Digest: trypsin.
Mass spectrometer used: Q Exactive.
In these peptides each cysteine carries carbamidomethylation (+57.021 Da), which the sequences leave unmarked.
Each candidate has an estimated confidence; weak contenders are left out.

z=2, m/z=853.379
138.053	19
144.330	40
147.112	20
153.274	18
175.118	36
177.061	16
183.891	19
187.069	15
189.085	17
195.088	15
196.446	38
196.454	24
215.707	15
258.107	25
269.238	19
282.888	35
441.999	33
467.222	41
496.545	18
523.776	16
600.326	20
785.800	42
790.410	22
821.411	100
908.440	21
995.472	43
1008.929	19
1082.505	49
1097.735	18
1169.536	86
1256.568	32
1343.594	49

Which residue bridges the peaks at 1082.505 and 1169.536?
Observed difference: 87.031. Matching residue: serine (S). Residue mass: 87.032.

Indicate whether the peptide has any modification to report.
No modifications to list.

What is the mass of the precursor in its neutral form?
1704.743 Da, calculated as (m/z − 1.00728) × 2.

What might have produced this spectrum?
TSSSSSSSSSPSGLYER
Reliability: confident, 99%

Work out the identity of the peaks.
y7 = 821.411; y11 = 1169.536; y13 = 1343.594; y10 = 1082.505; y9 = 995.472; y3 = 467.222; y1 = 175.118; y12 = 1256.568; b3-H2O = 258.107; y8 = 908.440; b2 = 189.085

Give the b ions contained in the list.
b2.